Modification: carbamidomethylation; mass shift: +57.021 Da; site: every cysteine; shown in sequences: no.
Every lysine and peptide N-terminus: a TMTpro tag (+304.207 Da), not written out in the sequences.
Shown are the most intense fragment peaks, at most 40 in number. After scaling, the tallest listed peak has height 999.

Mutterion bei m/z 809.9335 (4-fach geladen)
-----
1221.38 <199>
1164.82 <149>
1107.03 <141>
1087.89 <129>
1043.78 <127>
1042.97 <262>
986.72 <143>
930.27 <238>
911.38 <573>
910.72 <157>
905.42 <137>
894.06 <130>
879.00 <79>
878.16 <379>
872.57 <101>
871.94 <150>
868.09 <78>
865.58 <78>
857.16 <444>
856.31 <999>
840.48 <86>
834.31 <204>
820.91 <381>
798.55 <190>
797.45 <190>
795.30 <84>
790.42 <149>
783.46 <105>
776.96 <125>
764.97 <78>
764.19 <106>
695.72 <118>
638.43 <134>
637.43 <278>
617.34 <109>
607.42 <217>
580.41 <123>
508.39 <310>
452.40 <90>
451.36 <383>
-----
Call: EKWTEEDIAPYIQDLCGEK (very high, 99%)
Mods: only the fixed ones | Formula: C126[13C]21H229N27[15N]6O45S | Intensity explained: 40% | Cleavages seen: 7 of 18 | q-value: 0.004 | Source protein: Sister chromatid cohesion protein DCC1 (DSCC1, Q9BVC3) | Residues: 346-364
What each peak is: 856.31: y12++ or b9++, 451.36: y1, 820.91: b8++, 637.43: y3, 1042.97: b12++ or y15++, 797.45: y4, 910.72: y5, 1107.03: b13++, 638.43: y3 M+1, 580.41: y2, 764.19: y10++ or b7++, 452.40: y1 M+1

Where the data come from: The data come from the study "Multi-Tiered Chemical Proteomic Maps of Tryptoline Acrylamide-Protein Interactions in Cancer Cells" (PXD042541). Organism(s): Homo sapiens. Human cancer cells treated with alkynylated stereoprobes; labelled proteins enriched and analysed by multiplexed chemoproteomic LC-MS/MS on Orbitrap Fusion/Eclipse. The sample: strain: Ramos; material: cells. Proteins were proteolysed with trypsin. How were the ions fragmented? By CID. Low-resolution MS/MS; allow 0.5 m/z on fragment masses.